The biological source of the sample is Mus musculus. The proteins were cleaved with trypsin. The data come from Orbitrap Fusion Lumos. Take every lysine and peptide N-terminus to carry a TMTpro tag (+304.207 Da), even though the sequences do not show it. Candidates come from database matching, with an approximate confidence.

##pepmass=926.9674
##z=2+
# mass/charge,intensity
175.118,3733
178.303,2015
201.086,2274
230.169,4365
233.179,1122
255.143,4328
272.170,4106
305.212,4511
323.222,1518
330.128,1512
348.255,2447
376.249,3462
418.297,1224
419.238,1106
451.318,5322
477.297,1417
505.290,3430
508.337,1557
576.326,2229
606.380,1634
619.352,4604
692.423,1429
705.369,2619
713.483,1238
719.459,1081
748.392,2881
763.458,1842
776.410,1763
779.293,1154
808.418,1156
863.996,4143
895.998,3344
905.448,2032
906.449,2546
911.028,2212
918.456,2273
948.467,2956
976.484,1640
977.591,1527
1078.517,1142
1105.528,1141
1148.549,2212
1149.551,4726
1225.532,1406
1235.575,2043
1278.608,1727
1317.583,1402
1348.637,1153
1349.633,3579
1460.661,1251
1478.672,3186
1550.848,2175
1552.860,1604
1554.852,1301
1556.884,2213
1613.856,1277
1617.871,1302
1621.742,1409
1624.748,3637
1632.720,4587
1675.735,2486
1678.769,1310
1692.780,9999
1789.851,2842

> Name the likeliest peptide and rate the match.
AEAEAQ[Deamidated]AEELSFPR
Match confidence: confident

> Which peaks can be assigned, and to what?
175.118 y(1) +R, 272.170 y(2) +P, 419.238 y(3) +F, 619.352 y(5) +LS, 748.392 y(6) +E, 948.467 y(8) +AE, 1148.549 y(10) +AQ[Deamidated], 1348.637 y(12) +AE, 376.249 b(1) +A, 505.290 b(2) +E, 576.326 b(3) +A, 705.369 b(4) +E, 776.410 b(5) +A, 905.448 b(6) +Q[Deamidated], 976.484 b(7) +A, 1105.528 b(8) +E, 255.143 y(2)-NH3, 1460.661 y(13)-NH3, 348.255 a(1), 477.297 a(2), 918.456 p-NH3++, 330.128 int EAE, 305.212 cleaved tag

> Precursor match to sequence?
The expected m/z is 926.9660, making the error +1.5 ppm.

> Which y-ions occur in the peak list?
y1, y2, y3, y5, y6, y8, y10 and y12.

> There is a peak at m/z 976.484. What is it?
It is b(7) at m/z 976.484: the first 7 residues (AEAEAQA), charge 1+.